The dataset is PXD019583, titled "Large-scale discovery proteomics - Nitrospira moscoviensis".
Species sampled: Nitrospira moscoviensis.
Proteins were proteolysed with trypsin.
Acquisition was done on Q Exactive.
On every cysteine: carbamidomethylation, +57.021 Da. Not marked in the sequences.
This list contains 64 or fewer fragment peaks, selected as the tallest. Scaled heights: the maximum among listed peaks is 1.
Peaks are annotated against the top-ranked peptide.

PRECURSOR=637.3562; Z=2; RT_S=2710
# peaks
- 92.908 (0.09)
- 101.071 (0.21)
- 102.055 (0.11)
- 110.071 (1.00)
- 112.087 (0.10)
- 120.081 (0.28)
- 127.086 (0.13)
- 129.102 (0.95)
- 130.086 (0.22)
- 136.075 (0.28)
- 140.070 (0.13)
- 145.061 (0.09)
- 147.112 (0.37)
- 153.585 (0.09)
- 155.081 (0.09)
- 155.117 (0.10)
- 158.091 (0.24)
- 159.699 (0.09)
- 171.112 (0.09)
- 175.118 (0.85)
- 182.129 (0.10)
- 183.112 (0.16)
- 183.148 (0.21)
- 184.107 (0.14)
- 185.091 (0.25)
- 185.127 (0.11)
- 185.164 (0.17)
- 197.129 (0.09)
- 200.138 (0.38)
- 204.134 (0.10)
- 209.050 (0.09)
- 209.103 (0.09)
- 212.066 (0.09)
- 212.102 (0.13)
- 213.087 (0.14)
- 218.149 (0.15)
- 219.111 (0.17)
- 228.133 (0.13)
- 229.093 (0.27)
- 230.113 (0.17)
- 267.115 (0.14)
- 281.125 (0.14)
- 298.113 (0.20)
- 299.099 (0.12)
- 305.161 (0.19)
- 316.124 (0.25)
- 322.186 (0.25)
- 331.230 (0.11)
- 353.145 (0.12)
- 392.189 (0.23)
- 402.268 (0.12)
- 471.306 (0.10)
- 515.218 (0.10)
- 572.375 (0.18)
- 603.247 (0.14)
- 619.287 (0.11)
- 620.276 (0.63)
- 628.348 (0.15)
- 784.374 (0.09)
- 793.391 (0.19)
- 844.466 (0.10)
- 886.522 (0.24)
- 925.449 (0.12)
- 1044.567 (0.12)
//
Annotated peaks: 147.112 y1, 218.149 y2, 331.230 y3, 402.268 y4, 572.375 y6, 886.522 y10, 230.113 b2, 129.102 y1-H2O, 130.086 y1-NH3, 200.138 y2-H2O, 212.102 b2-H2O, 213.087 b2-NH3, 101.071 a1, 628.348 precursor-H2O++
ID: QTSAGSGLGLALAK
Probability correct: 0.99
Could also be: none found
Formula: C54H96N16O19; Intensity explained: 28%; Bond coverage: 7 of 13; Protein: histidine kinase (NITMOv2_2232, A0A0K2GCH3); Position in protein: 459-472; Protein's organism: Nitrospira moscoviensis; Measured neutral mass: 1272.698 Da; Order not fixed by the main ion series: Q1-T2, S3-A4, G5-L8, G9-L10